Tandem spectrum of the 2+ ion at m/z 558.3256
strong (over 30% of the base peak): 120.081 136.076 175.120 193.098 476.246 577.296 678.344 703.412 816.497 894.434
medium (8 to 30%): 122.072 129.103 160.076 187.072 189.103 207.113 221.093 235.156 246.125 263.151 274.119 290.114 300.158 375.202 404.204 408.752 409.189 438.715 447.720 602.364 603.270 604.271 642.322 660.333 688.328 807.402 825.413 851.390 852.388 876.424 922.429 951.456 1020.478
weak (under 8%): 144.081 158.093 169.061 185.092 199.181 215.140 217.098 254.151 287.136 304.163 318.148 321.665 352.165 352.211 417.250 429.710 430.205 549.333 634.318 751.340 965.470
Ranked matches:
#1 EGILTGKIER	secure
Molecular formula: C48H86N14O16; Monoisotopic mass: 1114.6346 Da; Precursor mass error: +1.8 ppm; Share of listed intensity explained: 22%; Cleavages seen: 7 of 9; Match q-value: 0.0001; Neutral mass: 1114.637 Da; Order not shown by the fragments: E1-G2, G6-K7
Interpreted peaks: y6 at 703.41, y1 at 175.12, y7 at 816.50, y5 at 602.36, b2 at 187.07, b3 at 300.16, y7(2+) at 408.75, y2 at 304.16, y6(2+) at 352.21, y1-17 at 158.09, b2-18 at 169.06, y2-17 at 287.14, y3 at 417.25

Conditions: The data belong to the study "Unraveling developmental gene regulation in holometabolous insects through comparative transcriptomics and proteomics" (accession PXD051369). Source species: Bombyx mori. Experimental condition: material: whole animal; time: pupa, day 3 post-pupation; stage: pupa. Proteolytic enzyme: trypsin. Spectra were recorded on Orbitrap Exploris 480 using HCD fragmentation.